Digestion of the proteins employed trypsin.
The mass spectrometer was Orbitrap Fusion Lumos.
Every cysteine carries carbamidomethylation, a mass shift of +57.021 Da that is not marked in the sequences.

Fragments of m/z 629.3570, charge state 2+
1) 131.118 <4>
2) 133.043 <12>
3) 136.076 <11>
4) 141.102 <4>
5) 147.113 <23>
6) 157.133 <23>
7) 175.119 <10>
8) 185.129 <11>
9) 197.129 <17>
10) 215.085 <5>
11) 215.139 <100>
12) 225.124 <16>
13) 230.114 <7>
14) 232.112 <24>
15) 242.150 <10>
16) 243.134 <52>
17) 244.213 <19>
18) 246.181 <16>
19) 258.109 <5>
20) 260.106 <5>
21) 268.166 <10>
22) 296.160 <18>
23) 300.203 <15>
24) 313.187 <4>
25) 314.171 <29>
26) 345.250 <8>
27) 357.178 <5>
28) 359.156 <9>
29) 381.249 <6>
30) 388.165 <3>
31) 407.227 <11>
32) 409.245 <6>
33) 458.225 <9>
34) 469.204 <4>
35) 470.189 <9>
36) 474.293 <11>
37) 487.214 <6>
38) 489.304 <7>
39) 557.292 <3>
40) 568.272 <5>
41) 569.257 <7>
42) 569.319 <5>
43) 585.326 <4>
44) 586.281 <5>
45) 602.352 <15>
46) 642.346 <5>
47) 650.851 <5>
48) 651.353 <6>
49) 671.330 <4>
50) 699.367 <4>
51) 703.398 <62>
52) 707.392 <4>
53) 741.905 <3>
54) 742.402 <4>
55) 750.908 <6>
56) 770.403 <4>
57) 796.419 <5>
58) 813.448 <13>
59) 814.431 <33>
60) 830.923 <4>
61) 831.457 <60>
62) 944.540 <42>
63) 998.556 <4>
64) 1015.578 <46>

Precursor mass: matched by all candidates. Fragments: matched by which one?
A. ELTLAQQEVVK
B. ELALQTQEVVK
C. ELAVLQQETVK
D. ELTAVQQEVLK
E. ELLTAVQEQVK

Option: B; peptide: ELALQTQEVVK. The number of matched b and y ions is 7 for A, 11 for B, 6 for C, 5 for D and 4 for E.

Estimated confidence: 99%
Peak assignments:
147.113,y1
157.133,internal LA-CO
185.129,internal LA
215.139,a2
225.124,b2-H2O
230.114,internal QT
242.150,internal LQ
243.134,b2
246.181,y2
258.109,internal QE
296.160,b3-H2O
313.187,internal ALQ
314.171,b3
345.250,y3
357.178,internal QEV
359.156,internal TQE
407.227,y7-H2O++
409.245,b4-H2O
458.225,internal TQEV
474.293,y4
487.214,internal QTQE
585.326,y5-NH3
602.352,y5
703.398,y6
813.448,y7-H2O
814.431,y7-NH3
831.457,y7
944.540,y8
998.556,y9-NH3
1015.578,y9